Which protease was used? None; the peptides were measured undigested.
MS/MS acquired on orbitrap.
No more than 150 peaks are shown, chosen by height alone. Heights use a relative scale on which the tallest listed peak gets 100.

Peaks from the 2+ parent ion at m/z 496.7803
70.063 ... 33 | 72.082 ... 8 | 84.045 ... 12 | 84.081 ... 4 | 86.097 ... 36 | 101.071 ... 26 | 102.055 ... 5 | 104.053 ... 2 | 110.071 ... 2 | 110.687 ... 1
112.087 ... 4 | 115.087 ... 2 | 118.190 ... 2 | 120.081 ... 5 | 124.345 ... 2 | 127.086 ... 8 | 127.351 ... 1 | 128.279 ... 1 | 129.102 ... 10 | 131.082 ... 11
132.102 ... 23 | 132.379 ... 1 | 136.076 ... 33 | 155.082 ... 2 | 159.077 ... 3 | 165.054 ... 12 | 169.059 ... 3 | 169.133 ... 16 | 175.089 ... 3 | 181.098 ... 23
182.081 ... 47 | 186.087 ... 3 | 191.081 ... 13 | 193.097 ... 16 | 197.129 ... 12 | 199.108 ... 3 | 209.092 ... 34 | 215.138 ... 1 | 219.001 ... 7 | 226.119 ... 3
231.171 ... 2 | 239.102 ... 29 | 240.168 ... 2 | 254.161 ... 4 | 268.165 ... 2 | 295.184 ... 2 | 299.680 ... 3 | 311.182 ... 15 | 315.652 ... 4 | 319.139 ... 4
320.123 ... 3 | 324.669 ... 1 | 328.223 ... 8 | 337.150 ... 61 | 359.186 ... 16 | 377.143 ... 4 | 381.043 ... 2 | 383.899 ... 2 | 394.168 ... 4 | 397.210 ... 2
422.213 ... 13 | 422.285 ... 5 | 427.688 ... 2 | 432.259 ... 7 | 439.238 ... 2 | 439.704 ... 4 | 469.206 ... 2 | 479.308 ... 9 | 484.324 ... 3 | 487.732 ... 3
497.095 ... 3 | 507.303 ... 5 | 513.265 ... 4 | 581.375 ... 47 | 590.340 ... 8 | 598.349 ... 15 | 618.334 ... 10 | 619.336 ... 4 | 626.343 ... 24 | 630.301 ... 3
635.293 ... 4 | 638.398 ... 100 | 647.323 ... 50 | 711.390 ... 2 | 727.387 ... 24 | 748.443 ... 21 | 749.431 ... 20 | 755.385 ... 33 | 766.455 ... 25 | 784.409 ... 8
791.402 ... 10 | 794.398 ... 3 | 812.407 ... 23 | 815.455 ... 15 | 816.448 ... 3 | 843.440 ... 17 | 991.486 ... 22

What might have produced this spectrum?
EPQGPRPVL
ID confidence: 99%

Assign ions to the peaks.
638.398 = y6+ | 337.150 = b3-H2O+ | 647.323 = b6-H2O+ | 581.375 = y5+ | 86.097 = immonium L/I | 209.092 = b2-H2O+ | 101.071 = immonium Q | 766.455 = y7+ | 132.102 = y1+ | 749.431 = y7-NH3+ | 843.440 = b8-H2O+ | 169.133 = internal PV-CO | 311.182 = internal GPR | 84.045 = immonium E-H2O | 197.129 = internal PV | 72.082 = immonium V | 127.086 = internal GP-CO | 328.223 = y3+ | 432.259 = y8++ | 102.055 = a1+ | 112.087 = immonium R-NH3 | 254.161 = internal PR | 394.168 = b4-H2O+ | 199.108 = a2+ | 226.119 = internal PQ | 186.087 = internal QG | 484.324 = y4+ | 439.238 = internal QGPR | 155.082 = internal GP | 231.171 = y2+
Looks chimeric with: AMRPGLEGY, 2+, precursor 497.24. Ions: 182.081 = y1+ | 239.102 = y2+ | 359.186 = b3+ | 626.343 = b6+ | 755.385 = b7+ | 791.402 = y7+ | 812.407 = b8+